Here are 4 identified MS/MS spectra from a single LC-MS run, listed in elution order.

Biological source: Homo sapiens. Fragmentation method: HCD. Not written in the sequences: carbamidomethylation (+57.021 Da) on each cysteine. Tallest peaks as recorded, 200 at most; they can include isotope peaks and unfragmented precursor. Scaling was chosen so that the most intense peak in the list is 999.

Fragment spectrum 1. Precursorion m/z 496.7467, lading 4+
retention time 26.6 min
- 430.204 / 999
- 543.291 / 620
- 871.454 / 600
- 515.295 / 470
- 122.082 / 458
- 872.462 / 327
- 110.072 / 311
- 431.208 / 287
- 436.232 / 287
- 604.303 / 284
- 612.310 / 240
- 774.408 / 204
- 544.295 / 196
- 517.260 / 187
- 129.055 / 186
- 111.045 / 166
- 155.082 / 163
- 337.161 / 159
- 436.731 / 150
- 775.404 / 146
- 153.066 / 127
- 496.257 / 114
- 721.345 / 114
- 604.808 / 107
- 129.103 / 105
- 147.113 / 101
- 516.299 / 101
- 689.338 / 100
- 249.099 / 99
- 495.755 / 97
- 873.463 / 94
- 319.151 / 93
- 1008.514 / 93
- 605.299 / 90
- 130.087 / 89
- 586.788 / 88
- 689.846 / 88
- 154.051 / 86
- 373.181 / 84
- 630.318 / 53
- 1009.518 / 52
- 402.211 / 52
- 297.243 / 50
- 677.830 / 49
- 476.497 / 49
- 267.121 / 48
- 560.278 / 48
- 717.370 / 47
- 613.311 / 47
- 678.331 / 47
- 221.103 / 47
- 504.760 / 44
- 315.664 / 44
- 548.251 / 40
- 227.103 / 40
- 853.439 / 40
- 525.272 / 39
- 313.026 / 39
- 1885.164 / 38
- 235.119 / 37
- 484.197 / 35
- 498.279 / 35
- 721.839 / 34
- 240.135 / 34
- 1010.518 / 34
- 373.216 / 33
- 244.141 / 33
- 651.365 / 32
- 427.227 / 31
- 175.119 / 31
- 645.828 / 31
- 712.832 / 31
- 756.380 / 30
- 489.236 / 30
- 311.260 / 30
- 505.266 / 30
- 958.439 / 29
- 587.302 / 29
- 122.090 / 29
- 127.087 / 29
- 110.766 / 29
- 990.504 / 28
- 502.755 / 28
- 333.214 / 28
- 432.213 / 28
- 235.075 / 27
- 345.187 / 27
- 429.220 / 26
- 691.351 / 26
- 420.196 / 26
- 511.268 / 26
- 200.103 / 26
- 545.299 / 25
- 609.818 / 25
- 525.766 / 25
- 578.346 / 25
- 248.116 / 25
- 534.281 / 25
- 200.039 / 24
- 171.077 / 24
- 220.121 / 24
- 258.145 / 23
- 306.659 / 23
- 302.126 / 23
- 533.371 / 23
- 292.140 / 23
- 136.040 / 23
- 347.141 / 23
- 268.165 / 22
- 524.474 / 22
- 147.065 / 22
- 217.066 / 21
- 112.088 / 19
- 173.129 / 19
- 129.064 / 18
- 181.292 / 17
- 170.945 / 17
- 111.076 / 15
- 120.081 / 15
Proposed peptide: RSEGLSM[Oxidation]AQHPGLSSGPEK
Confidence: 0.99
Peaks accounted for: 110.072 -> Imm-H, 111.076 -> Imm-H M+1, 112.088 -> Imm-R-NH3, 127.087 -> int PG-CO, 129.103 -> y1-H2O, 130.087 -> y1-NH3, 147.113 -> y1, 155.082 -> int PG, 200.103 -> int AQ, 217.066 -> int SM[Oxidation]-H2O, 227.103 -> int PE, 235.075 -> int SM[Oxidation], 235.119 -> int HP, 244.141 -> b2, 258.145 -> y2-H2O, 268.165 -> int PGL, 292.140 -> int HPG, 306.659 -> b6-H2O++, 315.664 -> b6++, 337.161 -> int AQH, 345.187 -> a3, 347.141 -> int M[Oxidation]AQ, 373.181 -> b3, 373.216 -> y3, 402.211 -> a4, 427.227 -> y9-H2O++, 430.204 -> b4, 431.208 -> b4 M+1, 432.213 -> b4 M+2, 436.232 -> y9++, 436.731 -> y9++ M+1, 484.197 -> int M[Oxidation]AQH, 504.760 -> y10++, 505.266 -> y10++ M+1, 515.295 -> a5, 516.299 -> a5 M+1, 517.260 -> y5, 525.272 -> b5-H2O, 543.291 -> b5, 544.295 -> b5 M+1, 545.299 -> b5 M+2, 548.251 -> b10-H2O++, 560.278 -> y11-NH3++, 604.303 -> y6, 612.310 -> b6-H2O, 613.311 -> b6-H2O M+1, 630.318 -> b6, 645.828 -> y13-CH4SO++, 677.830 -> y13++, 678.331 -> y13++ M+1, 689.338 -> y14-CH4SO++, 689.846 -> y14-CH4SO++ M+1, 712.832 -> y14-NH3++, 717.370 -> y7, 721.345 -> y14++, 756.380 -> y8-H2O, 774.408 -> y8, 853.439 -> y9-H2O, 871.454 -> y9, 872.462 -> y9 M+1, 873.463 -> y9 M+2, 958.439 -> b9-H2O, 990.504 -> y10-H2O, 1008.514 -> y10, 1009.518 -> y10 M+1, 1010.518 -> y10 M+2

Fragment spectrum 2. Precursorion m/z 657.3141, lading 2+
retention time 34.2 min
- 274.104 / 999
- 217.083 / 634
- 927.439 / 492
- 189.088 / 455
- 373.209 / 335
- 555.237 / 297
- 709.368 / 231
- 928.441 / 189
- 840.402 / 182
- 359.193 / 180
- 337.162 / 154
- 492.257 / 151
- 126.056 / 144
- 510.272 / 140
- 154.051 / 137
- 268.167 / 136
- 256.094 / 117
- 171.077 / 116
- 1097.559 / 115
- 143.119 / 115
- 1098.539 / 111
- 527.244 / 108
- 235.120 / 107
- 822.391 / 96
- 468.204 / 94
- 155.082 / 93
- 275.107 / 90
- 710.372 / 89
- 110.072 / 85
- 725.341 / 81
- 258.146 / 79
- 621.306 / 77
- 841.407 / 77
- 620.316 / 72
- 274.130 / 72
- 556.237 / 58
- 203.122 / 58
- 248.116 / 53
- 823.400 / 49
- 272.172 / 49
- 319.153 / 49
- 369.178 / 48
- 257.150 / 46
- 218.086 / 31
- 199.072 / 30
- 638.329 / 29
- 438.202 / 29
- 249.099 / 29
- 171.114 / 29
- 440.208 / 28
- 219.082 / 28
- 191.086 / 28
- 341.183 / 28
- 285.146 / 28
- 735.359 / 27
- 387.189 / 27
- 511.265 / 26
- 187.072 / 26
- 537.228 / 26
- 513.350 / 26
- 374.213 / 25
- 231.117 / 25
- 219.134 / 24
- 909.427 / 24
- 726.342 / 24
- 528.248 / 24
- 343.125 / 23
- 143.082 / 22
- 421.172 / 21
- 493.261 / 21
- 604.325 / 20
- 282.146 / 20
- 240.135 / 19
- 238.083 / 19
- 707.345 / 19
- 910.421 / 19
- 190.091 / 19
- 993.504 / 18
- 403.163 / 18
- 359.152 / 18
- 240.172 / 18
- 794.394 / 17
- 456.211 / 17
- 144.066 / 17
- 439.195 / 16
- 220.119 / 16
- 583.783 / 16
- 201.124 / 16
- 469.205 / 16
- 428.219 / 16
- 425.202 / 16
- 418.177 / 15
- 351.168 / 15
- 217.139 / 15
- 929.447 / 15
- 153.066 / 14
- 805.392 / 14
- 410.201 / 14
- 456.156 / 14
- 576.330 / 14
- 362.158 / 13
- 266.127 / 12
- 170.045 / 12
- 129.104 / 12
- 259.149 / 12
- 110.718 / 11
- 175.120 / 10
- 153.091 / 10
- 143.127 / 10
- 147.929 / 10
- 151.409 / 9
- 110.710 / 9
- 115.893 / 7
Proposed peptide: SEGLSMAQHPGLS
Confidence: 0.99
Peaks accounted for: 110.072 -> Imm-H, 143.119 -> int GL-CO, 155.082 -> int PG, 171.114 -> int GL, 187.072 -> int EG, 189.088 -> a2, 190.091 -> a2 M+1, 191.086 -> int SM-CO, 199.072 -> b2-H2O, 201.124 -> y2-H2O, 217.083 -> b2, 218.086 -> b2 M+1, 219.082 -> int SM, 219.134 -> y2, 235.120 -> int HP, 256.094 -> b3-H2O, 258.146 -> y3-H2O, 259.149 -> y3-H2O M+1, 266.127 -> int QH, 268.167 -> int PGL, 274.104 -> b3, 275.107 -> b3 M+1, 337.162 -> int AQH, 359.193 -> a4, 369.178 -> b4-H2O, 373.209 -> y4, 374.213 -> y4 M+1, 387.189 -> b4, 418.177 -> int SMAQ, 456.211 -> b5-H2O, 468.204 -> int MAQH, 469.205 -> int MAQH M+1, 492.257 -> y5-H2O, 493.261 -> y5-H2O M+1, 510.272 -> y5, 620.316 -> y6-H2O, 621.306 -> y6-NH3, 638.329 -> y6, 709.368 -> y7, 710.372 -> y7 M+1, 822.391 -> y8-H2O, 823.400 -> y8-H2O M+1, 840.402 -> y8, 841.407 -> y8 M+1, 909.427 -> y9-H2O, 927.439 -> y9, 928.441 -> y9 M+1, 929.447 -> y9 M+2, 1097.559 -> y11

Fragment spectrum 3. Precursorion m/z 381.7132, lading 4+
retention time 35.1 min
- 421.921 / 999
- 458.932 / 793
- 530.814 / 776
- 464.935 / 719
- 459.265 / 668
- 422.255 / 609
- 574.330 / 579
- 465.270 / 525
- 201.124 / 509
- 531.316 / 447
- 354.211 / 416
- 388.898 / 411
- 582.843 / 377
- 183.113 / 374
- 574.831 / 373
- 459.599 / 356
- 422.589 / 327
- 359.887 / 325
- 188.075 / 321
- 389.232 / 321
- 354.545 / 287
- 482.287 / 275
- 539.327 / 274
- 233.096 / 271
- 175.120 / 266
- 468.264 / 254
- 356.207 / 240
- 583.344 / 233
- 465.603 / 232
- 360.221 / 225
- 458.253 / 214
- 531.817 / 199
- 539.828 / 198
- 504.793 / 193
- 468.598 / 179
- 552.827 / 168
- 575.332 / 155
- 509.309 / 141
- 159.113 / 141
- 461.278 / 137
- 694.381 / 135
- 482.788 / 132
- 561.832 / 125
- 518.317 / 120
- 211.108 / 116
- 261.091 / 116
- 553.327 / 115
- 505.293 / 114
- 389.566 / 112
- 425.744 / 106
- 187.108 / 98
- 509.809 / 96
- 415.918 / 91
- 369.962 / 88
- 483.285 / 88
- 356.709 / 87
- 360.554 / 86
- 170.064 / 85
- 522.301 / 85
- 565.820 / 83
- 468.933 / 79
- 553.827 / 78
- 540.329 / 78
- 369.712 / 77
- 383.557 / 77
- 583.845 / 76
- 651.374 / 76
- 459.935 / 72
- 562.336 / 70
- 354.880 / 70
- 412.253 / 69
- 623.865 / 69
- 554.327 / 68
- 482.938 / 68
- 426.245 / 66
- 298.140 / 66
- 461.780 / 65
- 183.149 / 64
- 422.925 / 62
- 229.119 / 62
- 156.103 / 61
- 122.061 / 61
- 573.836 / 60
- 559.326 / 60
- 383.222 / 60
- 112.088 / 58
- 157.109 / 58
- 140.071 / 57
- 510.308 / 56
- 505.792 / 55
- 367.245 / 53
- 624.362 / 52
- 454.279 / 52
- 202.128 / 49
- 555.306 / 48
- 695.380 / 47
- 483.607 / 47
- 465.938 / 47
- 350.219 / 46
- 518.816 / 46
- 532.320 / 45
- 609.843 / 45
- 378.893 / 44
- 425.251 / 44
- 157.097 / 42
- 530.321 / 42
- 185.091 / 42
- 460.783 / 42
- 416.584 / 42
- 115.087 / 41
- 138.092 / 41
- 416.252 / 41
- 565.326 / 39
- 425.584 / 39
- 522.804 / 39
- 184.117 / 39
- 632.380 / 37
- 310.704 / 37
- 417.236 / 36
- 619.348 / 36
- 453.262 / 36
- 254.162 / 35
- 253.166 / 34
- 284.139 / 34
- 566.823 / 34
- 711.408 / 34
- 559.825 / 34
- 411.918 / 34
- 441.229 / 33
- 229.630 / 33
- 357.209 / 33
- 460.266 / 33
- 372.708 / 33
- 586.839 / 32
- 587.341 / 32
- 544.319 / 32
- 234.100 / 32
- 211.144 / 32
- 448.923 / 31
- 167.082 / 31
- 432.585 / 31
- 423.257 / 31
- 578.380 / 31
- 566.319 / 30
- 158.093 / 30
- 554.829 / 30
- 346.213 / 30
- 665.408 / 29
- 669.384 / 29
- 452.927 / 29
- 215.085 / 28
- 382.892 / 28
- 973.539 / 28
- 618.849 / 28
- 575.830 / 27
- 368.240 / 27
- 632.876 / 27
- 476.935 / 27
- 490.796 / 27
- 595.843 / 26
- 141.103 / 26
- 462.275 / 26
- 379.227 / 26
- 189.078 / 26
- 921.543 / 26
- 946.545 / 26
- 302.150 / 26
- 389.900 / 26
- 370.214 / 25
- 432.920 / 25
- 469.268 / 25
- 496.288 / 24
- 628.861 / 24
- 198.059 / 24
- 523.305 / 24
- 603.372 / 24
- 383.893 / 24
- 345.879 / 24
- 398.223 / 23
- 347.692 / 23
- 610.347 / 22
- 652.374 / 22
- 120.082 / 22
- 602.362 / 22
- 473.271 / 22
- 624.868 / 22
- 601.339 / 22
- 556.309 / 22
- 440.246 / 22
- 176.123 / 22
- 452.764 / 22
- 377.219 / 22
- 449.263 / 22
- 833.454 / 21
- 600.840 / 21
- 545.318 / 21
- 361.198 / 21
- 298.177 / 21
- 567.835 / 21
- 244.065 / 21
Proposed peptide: MEVSPLRPRPWR
Confidence: 0.99
Peaks accounted for: 112.088 -> Imm-R-NH3, 157.097 -> int SP-CO, 157.109 -> y1-H2O, 158.093 -> y1-NH3, 159.113 -> int VS-CO, 167.082 -> int SP-H2O, 175.120 -> y1, 176.123 -> y1 M+1, 183.149 -> int PL-CO, 185.091 -> int SP, 187.108 -> int VS, 201.124 -> int EV-CO, 202.128 -> int EV-CO M+1, 211.108 -> int EV-H2O, 211.144 -> int PL, 229.119 -> int EV, 229.630 -> y3++, 233.096 -> a2, 234.100 -> a2 M+1, 254.162 -> int RP, 261.091 -> b2, 284.139 -> int PW, 298.177 -> int SPL, 347.692 -> y5-NH3++, 356.207 -> y5++, 356.709 -> y5++ M+1, 357.209 -> y5++ M+2, 359.887 -> y8+++, 360.221 -> y8+++ M+1, 360.554 -> y8+++ M+2, 361.198 -> y2, 367.245 -> int PLR, 388.898 -> y9+++, 389.232 -> y9+++ M+1, 389.566 -> y9+++ M+2, 389.900 -> y9+++ M+3, 421.921 -> y10+++, 422.255 -> y10+++ M+1, 422.589 -> y10+++ M+2, 422.925 -> y10+++ M+3, 425.744 -> y6-NH3++, 426.245 -> y6-NH3++ M+1, 441.229 -> y3-NH3, 454.279 -> int SPLR, 458.253 -> y3, 464.935 -> y11+++, 465.270 -> y11+++ M+1, 465.603 -> y11+++ M+2, 465.938 -> y11+++ M+3, 482.287 -> y7-NH3++, 482.788 -> y7-NH3++ M+1, 490.796 -> y7++, 530.814 -> y8-NH3++, 531.316 -> y8-NH3++ M+1, 531.817 -> y8-NH3++ M+2, 532.320 -> y8-NH3++ M+3, 539.327 -> y8++, 539.828 -> y8++ M+1, 540.329 -> y8++ M+2, 573.836 -> y9-H2O++, 574.330 -> y9-NH3++, 574.831 -> y9-NH3++ M+1, 575.332 -> y9-NH3++ M+2, 575.830 -> y9-NH3++ M+3, 582.843 -> y9++, 583.344 -> y9++ M+1, 583.845 -> y9++ M+2, 623.865 -> y10-NH3++, 624.362 -> y10-NH3++ M+1, 624.868 -> y10-NH3++ M+2, 632.380 -> y10++, 632.876 -> y10++ M+1, 694.381 -> y5-NH3, 695.380 -> y5-NH3 M+1, 711.408 -> y5

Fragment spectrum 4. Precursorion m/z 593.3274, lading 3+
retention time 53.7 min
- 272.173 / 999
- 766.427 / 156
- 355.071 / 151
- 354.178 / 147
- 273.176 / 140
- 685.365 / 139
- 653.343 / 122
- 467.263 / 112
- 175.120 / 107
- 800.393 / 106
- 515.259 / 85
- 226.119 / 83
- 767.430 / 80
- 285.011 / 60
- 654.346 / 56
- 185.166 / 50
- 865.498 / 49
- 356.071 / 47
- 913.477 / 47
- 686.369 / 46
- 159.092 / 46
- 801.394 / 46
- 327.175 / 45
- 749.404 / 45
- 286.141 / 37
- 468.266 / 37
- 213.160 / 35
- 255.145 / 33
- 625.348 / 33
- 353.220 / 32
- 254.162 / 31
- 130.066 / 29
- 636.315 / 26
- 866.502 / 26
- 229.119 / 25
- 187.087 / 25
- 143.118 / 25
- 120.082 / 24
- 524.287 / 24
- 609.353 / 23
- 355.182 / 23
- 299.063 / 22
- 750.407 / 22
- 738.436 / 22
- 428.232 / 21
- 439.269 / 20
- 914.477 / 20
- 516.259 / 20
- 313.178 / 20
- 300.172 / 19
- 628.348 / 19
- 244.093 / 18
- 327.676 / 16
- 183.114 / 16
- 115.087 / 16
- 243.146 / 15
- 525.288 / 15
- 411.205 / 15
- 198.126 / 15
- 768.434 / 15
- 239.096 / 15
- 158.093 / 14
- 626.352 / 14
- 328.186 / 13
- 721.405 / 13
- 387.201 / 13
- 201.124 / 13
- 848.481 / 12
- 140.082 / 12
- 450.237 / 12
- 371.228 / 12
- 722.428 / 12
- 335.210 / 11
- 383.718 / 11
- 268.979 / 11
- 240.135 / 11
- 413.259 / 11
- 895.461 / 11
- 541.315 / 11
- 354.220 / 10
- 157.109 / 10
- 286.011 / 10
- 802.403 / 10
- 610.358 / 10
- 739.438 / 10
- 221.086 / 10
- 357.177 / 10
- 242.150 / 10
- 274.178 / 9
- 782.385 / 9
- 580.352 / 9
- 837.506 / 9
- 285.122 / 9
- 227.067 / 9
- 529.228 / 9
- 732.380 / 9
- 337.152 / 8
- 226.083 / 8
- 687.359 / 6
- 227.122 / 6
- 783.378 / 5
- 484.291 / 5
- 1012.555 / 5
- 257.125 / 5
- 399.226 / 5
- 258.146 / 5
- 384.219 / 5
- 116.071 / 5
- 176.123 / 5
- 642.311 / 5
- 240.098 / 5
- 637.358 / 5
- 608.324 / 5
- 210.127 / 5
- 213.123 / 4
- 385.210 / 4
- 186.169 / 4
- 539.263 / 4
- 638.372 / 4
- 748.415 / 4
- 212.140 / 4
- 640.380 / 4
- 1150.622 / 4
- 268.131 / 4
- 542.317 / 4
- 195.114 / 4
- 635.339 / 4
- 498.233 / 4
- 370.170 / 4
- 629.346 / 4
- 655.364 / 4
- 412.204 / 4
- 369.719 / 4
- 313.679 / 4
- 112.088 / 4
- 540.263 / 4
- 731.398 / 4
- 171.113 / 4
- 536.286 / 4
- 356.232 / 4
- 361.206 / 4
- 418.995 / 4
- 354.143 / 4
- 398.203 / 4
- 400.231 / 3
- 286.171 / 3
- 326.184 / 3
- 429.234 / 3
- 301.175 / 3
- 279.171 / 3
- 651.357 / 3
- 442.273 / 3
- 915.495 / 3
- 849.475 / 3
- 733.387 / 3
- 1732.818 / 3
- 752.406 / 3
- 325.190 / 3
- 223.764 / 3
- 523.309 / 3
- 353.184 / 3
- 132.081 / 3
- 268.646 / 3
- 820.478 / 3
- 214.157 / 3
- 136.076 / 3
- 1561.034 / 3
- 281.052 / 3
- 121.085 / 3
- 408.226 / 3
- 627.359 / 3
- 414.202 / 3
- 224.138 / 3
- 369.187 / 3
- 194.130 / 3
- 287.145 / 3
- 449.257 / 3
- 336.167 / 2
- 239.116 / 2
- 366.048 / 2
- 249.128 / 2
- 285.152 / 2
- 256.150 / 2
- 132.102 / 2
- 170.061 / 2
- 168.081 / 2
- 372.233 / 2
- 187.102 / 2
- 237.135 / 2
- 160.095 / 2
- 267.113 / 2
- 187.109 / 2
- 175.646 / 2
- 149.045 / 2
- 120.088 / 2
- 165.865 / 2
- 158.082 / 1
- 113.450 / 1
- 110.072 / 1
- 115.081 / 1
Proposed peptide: PQQLWLVLDGIQDPR
Confidence: 0.99
Peaks accounted for: 112.088 -> Imm-R-NH3, 143.118 -> int GI-CO, 157.109 -> y1-H2O, 158.093 -> y1-NH3, 159.092 -> Imm-W, 160.095 -> Imm-W M+1, 171.113 -> int GI, 175.120 -> y1, 176.123 -> y1 M+1, 185.166 -> int LV-CO, 186.169 -> int LV-CO M+1, 198.126 -> a2, 201.124 -> int LD-CO, 213.160 -> int LV, 214.157 -> int QL-CO, 226.119 -> b2, 227.122 -> b2 M+1, 229.119 -> int LD, 242.150 -> int QL, 244.093 -> int QD, 249.128 -> y4-H2O++, 254.162 -> y2-H2O, 255.145 -> y2-NH3, 256.150 -> y2-NH3 M+1, 257.125 -> int QQ, 272.173 -> y2, 273.176 -> y2 M+1, 274.178 -> y2 M+2, 286.141 -> int LDG, 287.145 -> int LDG M+1, 300.172 -> int LW, 301.175 -> int LW M+1, 326.184 -> a3, 328.186 -> int VLD, 336.167 -> b3-H2O, 337.152 -> b3-NH3, 354.178 -> b3, 355.182 -> b3 M+1, 357.177 -> int IQD, 369.187 -> y3-H2O, 370.170 -> y3-NH3, 385.210 -> int VLDG, 387.201 -> y3, 399.226 -> int LDGI, 413.259 -> int LWL, 414.202 -> int DGIQ, 428.232 -> int QLW, 429.234 -> int QLW M+1, 439.269 -> a4, 449.257 -> b4-H2O, 450.237 -> b4-NH3, 467.263 -> b4, 468.266 -> b4 M+1, 498.233 -> y4-NH3, 515.259 -> y4, 516.259 -> y4 M+1, 541.315 -> int QLWL, 542.317 -> int QLWL M+1, 625.348 -> a5, 626.352 -> a5 M+1, 627.359 -> a5 M+2, 628.348 -> y5, 629.346 -> y5 M+1, 636.315 -> b5-NH3, 653.343 -> b5, 654.346 -> b5 M+1, 685.365 -> y6, 686.369 -> y6 M+1, 738.436 -> a6, 739.438 -> a6 M+1, 748.415 -> b6-H2O, 749.404 -> b6-NH3, 750.407 -> b6-NH3 M+1, 766.427 -> b6, 767.430 -> b6 M+1, 768.434 -> b6 M+2, 782.385 -> y7-H2O, 800.393 -> y7, 801.394 -> y7 M+1, 802.403 -> y7 M+2, 837.506 -> a7, 865.498 -> b7, 866.502 -> b7 M+1, 895.461 -> y8-H2O, 913.477 -> y8, 914.477 -> y8 M+1, 1012.555 -> y9, 1150.622 -> b10